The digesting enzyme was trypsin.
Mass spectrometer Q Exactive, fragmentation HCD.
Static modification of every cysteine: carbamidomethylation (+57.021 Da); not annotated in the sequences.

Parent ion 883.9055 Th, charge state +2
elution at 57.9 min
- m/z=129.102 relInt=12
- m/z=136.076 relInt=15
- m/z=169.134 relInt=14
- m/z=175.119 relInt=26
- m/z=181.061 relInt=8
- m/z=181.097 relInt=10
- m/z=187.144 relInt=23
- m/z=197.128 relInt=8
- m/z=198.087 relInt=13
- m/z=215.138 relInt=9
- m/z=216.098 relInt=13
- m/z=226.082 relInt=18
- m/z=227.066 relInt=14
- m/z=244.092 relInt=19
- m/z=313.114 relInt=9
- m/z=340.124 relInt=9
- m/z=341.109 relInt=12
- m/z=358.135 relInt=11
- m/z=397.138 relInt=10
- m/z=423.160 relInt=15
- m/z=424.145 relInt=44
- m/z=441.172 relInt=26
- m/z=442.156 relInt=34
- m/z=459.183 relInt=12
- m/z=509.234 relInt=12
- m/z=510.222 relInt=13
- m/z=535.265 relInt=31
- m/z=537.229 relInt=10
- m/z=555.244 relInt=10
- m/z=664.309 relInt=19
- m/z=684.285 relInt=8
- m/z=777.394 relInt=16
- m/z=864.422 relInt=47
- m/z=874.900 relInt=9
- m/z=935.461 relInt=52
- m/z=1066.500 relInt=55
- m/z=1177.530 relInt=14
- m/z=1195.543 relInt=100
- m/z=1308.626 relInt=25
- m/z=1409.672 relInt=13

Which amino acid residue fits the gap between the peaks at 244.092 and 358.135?
The step is 114.043; asparagine (N) has residue mass 114.043 and matches it.

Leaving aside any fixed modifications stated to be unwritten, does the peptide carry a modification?
No, nothing to report.

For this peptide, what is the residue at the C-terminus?
The residue is arginine (R).

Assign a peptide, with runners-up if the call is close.
QDNTIEMASLESCIR
Posterior probability: 99%

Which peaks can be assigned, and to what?
175.119  y(1)
187.144  int(TI-CO)
197.128  int(TI-H2O)
215.138  int(TI)
216.098  a(2)
226.082  b(2)-H2O
227.066  b(2)-NH3
244.092  b(2)
340.124  b(3)-H2O
341.109  b(3)-NH3
358.135  b(3)
441.172  b(4)-H2O
442.156  b(4)-NH3
459.183  b(4)
535.265  y(4)
555.244  b(5)-NH3
664.309  y(5)
684.285  b(6)-NH3
777.394  y(6)
864.422  y(7)
874.900  parent-H2O(2+)
935.461  y(8)
1066.500  y(9)
1177.530  y(10)-H2O
1195.543  y(10)
1308.626  y(11)
1409.672  y(12)

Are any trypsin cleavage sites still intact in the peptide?
The peptide contains none.

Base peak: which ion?
Assignment for m/z 1195.543: y(10), i.e. the last 10 residues (EMASLESCIR), charge 1+.

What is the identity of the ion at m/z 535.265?
m/z 535.265 is labelled y(4), which refers to the last 4 residues (SCIR), charge 1+.